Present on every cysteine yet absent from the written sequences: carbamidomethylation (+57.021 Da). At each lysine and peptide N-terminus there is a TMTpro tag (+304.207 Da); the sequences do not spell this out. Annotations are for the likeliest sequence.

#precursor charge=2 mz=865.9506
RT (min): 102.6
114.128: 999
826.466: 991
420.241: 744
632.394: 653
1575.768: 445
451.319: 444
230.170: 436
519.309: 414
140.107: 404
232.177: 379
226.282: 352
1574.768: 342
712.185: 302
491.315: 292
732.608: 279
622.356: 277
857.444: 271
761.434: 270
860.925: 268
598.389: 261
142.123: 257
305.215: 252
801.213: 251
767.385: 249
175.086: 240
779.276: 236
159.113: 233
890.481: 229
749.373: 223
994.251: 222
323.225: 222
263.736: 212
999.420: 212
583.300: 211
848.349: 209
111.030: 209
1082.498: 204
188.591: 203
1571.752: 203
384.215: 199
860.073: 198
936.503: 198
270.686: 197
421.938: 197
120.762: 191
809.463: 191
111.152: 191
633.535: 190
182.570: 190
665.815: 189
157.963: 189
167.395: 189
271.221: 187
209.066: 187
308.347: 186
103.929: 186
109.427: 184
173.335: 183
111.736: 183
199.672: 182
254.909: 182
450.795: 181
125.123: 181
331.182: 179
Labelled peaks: 451.319 -> y1 | 598.389 -> y2 | 420.241 -> b1 | 519.309 -> b2 | 632.394 -> b3 | 761.434 -> b4 | 890.481 -> b5 | 491.315 -> a2 | 305.215 -> tag ion
Rank 1: DVIEEY(ph)FK (confident, 99%)
Molecular formula: C65[13C]14H122N11[15N]4O25P
Calculated mass: 1729.8825 Da
Bond coverage: 7 of 7
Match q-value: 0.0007
Protein: Small ribosomal subunit protein eS12 (RPS12, P25398)

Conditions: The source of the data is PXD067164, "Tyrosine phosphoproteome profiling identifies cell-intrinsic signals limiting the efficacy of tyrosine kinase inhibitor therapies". The sample comes from Homo sapiens. Conditions of this sample: material: cultured cancer cells; medium: RPMI-1640 with 10% FBS; extract: phosphotyrosine peptide immunoprecipitation then Fe-NTA enrichment. Proteins were digested with trypsin. Spectra from Orbitrap Exploris 480, fragmentation method HCD.